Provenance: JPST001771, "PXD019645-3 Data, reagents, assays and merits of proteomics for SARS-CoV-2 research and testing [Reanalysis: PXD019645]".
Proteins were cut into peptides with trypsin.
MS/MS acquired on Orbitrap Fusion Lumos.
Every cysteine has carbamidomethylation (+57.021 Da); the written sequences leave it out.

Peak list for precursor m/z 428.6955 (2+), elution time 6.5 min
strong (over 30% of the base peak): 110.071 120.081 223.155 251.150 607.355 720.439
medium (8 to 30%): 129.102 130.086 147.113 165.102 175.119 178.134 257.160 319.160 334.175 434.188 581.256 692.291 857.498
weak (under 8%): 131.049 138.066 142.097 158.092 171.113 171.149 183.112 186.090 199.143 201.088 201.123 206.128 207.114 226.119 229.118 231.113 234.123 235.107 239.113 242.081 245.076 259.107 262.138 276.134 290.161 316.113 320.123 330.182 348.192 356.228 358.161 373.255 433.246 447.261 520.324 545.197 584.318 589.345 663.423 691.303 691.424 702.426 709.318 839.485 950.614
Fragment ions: 147.11 = y_1 +K, 262.14 = y_2 +D, 319.16 = y_3 +G, 434.19 = y_4 +D, 581.26 = y_5 +F, 709.32 = y_6 +Q, 276.13 = b_2 +FQ, 129.10 = y_1-H2O, 130.09 = y_1-NH3, 691.30 = y_6-H2O, 692.29 = y_6-NH3, 259.11 = b_2-NH3, 320.12 = int. FDG, 120.08 = immonium F
Shortlist:
1. FQFDGDK: 0.99
Chemical formula: C39H53N9O13; Calculated monoisotopic mass: 855.3763 Da; Precursor error: +0.2 ppm; Matched intensity: 26%